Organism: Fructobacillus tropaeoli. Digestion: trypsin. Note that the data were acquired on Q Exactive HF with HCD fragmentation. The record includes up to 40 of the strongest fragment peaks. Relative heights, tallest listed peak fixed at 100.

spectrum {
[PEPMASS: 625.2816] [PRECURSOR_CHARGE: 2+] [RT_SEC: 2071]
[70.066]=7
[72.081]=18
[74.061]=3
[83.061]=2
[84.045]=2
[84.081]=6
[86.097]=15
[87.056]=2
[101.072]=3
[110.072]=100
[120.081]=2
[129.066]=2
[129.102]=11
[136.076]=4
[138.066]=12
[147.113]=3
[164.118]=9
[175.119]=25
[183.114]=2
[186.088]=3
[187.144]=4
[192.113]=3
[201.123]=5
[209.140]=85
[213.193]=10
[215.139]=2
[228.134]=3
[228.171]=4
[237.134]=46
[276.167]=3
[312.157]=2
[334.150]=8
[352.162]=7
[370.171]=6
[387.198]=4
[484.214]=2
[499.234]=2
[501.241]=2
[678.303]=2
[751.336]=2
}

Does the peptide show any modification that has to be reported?
None to report.

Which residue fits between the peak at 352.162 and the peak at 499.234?
Delta = 147.072; match: phenylalanine (F) (residue mass 147.068).

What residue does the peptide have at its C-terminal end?
Arginine [R].

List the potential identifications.
HVDFSYNPDR (99%)

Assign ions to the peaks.
y(1) 175.12
y(3) 387.20
y(4) 501.24
y(6) 751.34
b(2) 237.13
b(3) 352.16
b(4) 499.23
y(3)-NH3 370.17
y(4)-NH3 484.21
b(3)-H2O 334.15
a(2) 209.14
imm P 70.07
imm V 72.08
imm N 87.06
imm H 110.07
imm F 120.08
imm Y 136.08

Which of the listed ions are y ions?
y1, y3, y4 and y6.

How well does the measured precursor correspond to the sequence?
The error is -3.0 ppm relative to the theoretical m/z of 625.2835.